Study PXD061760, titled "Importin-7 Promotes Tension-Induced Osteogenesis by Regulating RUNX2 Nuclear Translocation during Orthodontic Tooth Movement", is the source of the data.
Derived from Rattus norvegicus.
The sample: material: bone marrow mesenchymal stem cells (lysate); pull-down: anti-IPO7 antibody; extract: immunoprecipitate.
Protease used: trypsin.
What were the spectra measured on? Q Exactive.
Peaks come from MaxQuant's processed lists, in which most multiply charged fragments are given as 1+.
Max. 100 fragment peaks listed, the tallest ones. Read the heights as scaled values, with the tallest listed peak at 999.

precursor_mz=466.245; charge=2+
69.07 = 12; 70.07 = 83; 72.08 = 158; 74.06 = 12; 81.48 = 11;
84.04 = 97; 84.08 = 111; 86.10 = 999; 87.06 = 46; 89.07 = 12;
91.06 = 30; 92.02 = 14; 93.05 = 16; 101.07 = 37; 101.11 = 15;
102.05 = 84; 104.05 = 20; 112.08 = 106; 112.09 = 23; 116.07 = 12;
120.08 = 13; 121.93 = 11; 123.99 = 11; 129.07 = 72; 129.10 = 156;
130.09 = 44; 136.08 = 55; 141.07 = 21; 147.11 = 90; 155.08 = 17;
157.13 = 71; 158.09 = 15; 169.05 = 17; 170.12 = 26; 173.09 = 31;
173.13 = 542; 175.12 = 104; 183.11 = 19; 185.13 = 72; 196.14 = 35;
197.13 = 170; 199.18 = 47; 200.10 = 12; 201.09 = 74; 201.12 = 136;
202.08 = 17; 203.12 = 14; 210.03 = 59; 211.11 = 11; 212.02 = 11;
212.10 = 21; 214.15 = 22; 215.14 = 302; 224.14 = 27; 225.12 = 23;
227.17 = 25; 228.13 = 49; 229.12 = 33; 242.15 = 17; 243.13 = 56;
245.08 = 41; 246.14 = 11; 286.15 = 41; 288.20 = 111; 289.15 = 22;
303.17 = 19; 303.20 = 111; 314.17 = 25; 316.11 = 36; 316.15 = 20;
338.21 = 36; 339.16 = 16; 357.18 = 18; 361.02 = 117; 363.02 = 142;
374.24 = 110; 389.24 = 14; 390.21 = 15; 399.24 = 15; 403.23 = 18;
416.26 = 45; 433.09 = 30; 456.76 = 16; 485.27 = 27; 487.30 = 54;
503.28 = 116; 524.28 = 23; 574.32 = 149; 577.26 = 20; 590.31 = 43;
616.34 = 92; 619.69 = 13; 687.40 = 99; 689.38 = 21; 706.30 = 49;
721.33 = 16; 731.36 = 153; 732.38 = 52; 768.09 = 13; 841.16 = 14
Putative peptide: SLDEALQR
Confidence in the match: 0.90
PTMs: none
Formula: C38H66N12O15
Calculated mass: 930.4771 Da
Share of listed intensity explained: 40%
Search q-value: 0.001
Observed mass: 930.475 Da
What each peak is: 84.04 -> immonium E-H2O; 86.10 -> immonium L/I; 101.07 -> immonium Q; 102.05 -> immonium E; 112.09 -> immonium R-NH3; 158.09 -> y1-NH3+; 173.13 -> a2+; 175.12 -> y1+; 183.11 -> b2-H2O+; 201.12 -> b2+; 286.15 -> y2-NH3+; 303.17 -> y2+; 314.17 -> int EAL; 316.11 -> int DEA; 316.15 -> b3+; 357.18 -> y6-H2O++; 399.24 -> y3-NH3+; 416.26 -> y3+; 487.30 -> y4+; 616.34 -> y5+; 731.36 -> y6+